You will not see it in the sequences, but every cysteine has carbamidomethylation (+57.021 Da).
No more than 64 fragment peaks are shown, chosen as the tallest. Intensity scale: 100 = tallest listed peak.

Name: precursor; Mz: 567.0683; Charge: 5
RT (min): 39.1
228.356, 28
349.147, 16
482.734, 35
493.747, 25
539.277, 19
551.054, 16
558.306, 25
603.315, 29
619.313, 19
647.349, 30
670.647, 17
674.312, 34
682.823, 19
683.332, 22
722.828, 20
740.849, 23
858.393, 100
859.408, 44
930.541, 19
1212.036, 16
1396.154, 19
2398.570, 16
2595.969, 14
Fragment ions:
858.393,y7
493.747,y8^2+ +K
682.823,y11^2+ +QSY
482.734,b8^2+
539.277,b9^2+ +L
674.312,y11-NH3^2+
ID: KKNGNYCVLQM(+15.99)DQSYKPDENEVR [90%]
Modifications: oxidation on M11
Molecular formula: C118H187N35O42S2
Intensity explained: 38%
Backbone bonds with an ion: 5 of 22
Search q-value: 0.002
Protein match: Bifunctional purine biosynthesis protein ATIC (Atic, Q9CWJ9)
Position in protein: 357-379
Taxon: Mus musculus
Neutral mass: 2830.305 Da

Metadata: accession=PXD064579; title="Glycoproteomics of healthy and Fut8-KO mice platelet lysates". Species: Mus musculus. Conditions of this sample: material: platelet lysate; extract: HILIC glycopeptide enrichment of tryptic peptides. Proteolytic enzyme: trypsin. The mass spectrometer used was Orbitrap Exploris 480, with HCD as the fragmentation method.